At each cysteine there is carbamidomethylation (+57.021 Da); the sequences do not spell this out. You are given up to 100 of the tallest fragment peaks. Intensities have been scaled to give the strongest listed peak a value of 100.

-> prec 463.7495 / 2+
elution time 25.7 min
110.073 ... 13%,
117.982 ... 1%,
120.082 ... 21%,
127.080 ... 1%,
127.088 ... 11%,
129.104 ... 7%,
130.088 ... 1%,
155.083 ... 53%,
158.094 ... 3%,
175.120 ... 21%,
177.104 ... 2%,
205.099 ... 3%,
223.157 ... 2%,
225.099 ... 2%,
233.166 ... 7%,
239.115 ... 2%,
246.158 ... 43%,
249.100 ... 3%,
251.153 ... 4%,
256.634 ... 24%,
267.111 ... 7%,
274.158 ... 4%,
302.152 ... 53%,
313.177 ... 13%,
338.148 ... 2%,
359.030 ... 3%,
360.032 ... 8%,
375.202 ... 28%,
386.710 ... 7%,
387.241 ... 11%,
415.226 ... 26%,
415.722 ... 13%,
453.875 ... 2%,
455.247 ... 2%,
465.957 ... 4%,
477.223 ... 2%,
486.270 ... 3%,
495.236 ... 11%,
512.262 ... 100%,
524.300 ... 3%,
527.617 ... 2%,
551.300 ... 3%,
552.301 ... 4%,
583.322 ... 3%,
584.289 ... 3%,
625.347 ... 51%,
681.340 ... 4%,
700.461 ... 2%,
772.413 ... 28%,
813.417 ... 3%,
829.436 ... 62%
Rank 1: PGFIHEAR
Estimated confidence: 99%
Mods: none; Elemental formula: C42H63N13O11; Calculated monoisotopic mass: 925.4770 Da; Precursor error: +8.0 ppm; Share of listed intensity explained: 88%; Bonds covered: 7 of 7; Source protein: Interleukin-9 receptor (IL9R, Q01113); Species: Homo sapiens; Neutral mass: 925.484 Da; Stretches of unproven order: none
Ions assigned: 512.26 = y4, 829.44 = y7, 155.08 = b2, 302.15 = b3, 625.35 = y5, 246.16 = y2, 375.20 = y3, 772.41 = y6, 415.23 = y7++, 256.63 = y4++, 120.08 = immonium F, 175.12 = y1, 110.07 = immonium H, 313.18 = y5++, 127.09 = a2, 495.24 = y4-NH3, 267.11 = internal-HE, 386.71 = y6++, 251.15 = internal-IH, 274.16 = a3, 681.34 = b6, 552.30 = b5, 249.10 = internal-HE-H2O, 158.09 = y1-NH3, 524.30 = a5, 205.10 = internal-GF, 177.10 = internal-GF-CO, 455.25 = internal-GFIH, 338.15 = internal-HEA, 239.12 = internal-HE-CO, 223.16 = internal-IH-CO

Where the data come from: The sample comes from Homo sapiens. Acquired with HCD fragmentation.